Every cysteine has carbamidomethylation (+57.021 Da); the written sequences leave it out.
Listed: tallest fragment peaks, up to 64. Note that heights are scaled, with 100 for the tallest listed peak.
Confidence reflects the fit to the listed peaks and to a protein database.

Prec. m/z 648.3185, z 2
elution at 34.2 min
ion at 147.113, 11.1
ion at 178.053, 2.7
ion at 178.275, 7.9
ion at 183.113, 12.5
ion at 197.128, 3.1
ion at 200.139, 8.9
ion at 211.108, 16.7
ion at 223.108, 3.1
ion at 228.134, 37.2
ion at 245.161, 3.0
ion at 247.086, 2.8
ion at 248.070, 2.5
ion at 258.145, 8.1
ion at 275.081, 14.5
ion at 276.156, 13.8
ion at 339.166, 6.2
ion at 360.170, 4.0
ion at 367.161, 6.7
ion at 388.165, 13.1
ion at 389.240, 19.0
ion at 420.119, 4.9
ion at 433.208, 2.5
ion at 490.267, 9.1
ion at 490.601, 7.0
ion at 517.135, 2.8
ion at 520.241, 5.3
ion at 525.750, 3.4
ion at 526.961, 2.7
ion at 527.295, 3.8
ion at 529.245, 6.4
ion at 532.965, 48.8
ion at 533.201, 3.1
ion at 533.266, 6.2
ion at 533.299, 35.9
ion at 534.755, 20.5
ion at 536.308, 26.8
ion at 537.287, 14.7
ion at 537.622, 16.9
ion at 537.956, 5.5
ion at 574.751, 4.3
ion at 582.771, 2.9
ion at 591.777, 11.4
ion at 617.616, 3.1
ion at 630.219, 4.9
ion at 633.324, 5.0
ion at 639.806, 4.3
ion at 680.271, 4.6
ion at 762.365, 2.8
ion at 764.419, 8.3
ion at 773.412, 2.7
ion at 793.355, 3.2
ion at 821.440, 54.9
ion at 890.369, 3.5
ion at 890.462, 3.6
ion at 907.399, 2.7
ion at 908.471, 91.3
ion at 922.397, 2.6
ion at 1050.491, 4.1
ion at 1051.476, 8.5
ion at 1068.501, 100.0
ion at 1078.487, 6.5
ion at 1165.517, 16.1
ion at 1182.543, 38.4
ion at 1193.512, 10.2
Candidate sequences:
#1 INCSGDIFLEK (high, 99%)
Modified residues: only the fixed ones; Elemental formula: C56H90N14O19S; Error: -0.2 ppm; Share of listed intensity explained: 69%; Cleavages seen: 9 of 10; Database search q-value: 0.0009; Observed mass: 1294.622 Da; Peptide ends: one end was not made by the enzyme; Order not fixed by the main ion series: D6-I7
Matched peaks: y_1 147.11; a_2 200.14; b_2-NH3 211.11; b_2 228.13; internal NC-CO 247.09; internal CS 248.07; y_2-H2O 258.15; internal NC 275.08; y_2 276.16; a_3 360.17; b_3 388.17; y_3 389.24; internal CSGD 420.12; internal GDIF 433.21; y_9-H2O^2+ 525.75; y_9^2+ 534.76; y_4 536.31; y_10-H2O^2+ 582.77; y_10^2+ 591.78; b_6-NH3 630.22; precursor-NH3^2+ 639.81; y_6 764.42; y_7 821.44; b_8-NH3 890.37; y_8-H2O 890.46; b_8 907.40; y_8 908.47; y_9-H2O 1050.49; y_9-NH3 1051.48; y_9 1068.50; y_10-NH3 1165.52; y_10 1182.54

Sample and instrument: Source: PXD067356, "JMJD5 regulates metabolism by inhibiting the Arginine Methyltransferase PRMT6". Species listed for the study: Homo sapiens and Mus musculus. Experimental condition: genotype: JMJD5 catalytically dead mutant. enzyme=trypsin. The fragmentation method was HCD, and the measurements were made on Orbitrap Fusion Lumos.